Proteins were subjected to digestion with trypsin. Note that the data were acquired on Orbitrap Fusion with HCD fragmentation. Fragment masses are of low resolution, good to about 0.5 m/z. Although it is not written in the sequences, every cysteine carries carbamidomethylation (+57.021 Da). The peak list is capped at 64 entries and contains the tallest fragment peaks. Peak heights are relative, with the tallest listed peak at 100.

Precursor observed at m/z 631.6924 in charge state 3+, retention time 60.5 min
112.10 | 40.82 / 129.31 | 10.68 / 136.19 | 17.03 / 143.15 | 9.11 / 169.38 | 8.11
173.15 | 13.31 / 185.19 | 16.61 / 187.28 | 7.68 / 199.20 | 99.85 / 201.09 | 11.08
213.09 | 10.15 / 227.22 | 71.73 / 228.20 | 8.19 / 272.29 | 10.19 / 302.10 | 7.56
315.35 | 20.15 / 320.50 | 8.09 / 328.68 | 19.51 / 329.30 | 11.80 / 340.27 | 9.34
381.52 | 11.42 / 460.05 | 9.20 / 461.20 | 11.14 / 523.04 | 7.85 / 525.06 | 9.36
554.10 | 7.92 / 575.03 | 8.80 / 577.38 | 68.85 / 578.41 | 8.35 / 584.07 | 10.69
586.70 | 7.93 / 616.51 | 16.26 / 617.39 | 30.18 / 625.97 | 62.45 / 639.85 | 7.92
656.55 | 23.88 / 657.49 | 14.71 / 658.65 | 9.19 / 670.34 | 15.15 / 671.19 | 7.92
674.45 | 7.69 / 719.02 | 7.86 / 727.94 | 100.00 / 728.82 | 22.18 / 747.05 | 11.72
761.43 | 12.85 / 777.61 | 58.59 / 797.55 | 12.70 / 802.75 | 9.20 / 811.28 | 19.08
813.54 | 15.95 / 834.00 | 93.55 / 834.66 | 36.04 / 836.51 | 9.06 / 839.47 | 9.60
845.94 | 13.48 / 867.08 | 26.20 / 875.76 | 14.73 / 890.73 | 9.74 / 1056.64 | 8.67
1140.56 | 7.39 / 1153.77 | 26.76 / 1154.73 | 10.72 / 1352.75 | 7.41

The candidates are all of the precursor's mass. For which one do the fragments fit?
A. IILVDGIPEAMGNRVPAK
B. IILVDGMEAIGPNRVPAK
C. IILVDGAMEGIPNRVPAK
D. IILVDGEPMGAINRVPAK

IILVDGEPMGAINRVPAK, option D. b and y ions matched to peaks: 9 for A, 9 for B, 10 for C and 13 for D.

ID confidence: 0.99
Peak assignments: a2 199.20; b2 227.22; y3 315.35; b3 340.27; y11++ 577.38; prec-H2O+++ 625.97; y13++ 670.34; y14-H2O++ 719.02; y14++ 727.94; y15++ 777.61; y7 797.55; y16++ 834.00; y17++ 890.73; y10 1056.64; y11 1153.77; y11 isotope 1154.73